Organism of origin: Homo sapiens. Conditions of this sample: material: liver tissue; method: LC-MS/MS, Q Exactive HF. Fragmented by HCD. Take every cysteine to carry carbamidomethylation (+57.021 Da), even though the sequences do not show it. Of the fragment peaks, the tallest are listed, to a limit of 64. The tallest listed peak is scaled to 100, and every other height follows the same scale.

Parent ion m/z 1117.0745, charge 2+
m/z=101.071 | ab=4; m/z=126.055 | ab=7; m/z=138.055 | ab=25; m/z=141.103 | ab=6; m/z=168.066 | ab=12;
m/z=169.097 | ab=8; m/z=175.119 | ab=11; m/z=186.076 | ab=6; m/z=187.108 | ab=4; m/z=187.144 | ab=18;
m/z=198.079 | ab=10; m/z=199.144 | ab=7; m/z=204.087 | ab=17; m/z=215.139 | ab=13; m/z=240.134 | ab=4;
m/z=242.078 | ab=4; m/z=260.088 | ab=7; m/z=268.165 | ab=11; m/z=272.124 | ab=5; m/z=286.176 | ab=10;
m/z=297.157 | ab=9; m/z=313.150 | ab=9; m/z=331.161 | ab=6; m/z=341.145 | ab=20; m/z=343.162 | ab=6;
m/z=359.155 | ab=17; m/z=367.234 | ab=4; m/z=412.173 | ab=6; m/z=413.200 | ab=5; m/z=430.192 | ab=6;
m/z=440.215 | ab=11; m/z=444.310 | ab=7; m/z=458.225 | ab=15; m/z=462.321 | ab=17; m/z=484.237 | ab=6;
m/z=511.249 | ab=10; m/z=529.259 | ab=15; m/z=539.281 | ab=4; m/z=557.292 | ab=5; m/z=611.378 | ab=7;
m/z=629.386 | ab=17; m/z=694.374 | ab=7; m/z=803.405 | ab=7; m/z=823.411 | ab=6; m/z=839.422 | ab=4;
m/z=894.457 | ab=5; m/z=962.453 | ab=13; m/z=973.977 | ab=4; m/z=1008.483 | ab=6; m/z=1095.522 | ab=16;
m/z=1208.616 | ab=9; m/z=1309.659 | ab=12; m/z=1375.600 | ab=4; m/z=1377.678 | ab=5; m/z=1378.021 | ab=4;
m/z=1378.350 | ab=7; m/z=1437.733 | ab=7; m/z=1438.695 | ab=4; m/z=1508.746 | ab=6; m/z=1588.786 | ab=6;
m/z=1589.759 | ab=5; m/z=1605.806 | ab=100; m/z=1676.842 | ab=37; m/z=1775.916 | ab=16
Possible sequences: {"GDSVVVAPAQTLSNAEFQMLR": "90%"}
Modifications: none
Cleavages seen: 15 of 20
Taxon: Homo sapiens
Neutral mass: 2232.134 Da
Residues whose order the peaks leave open: G1-S3, F17-L20
Peak annotations:
1605.806 → y(14)
1676.842 → y(15)
341.145 → b(4)-H2O
187.144 → int TL-CO
359.155 → b(4)
1095.522 → y(9)
1775.916 → y(16)
458.225 → b(5)
215.139 → int TL
1309.659 → y(11)
268.165 → int VAP
440.215 → b(5)-H2O
175.119 → y(1)
286.176 → int SVV
1208.616 → y(10)
297.157 → int PAQ
169.097 → int AP
260.088 → b(3)
803.405 → y(14)++
694.374 → y(5)
199.144 → int VV
1437.733 → y(12)
1588.786 → y(14)-NH3
141.103 → int AP-CO
1508.746 → y(13)
1008.483 → y(8)
823.411 → y(6)
331.161 → a(4)
894.457 → y(7)
557.292 → b(6)
187.108 → int SV
101.071 → imm. Q
242.078 → b(3)-H2O
539.281 → b(6)-H2O
240.134 → int APA
367.234 → int VVAP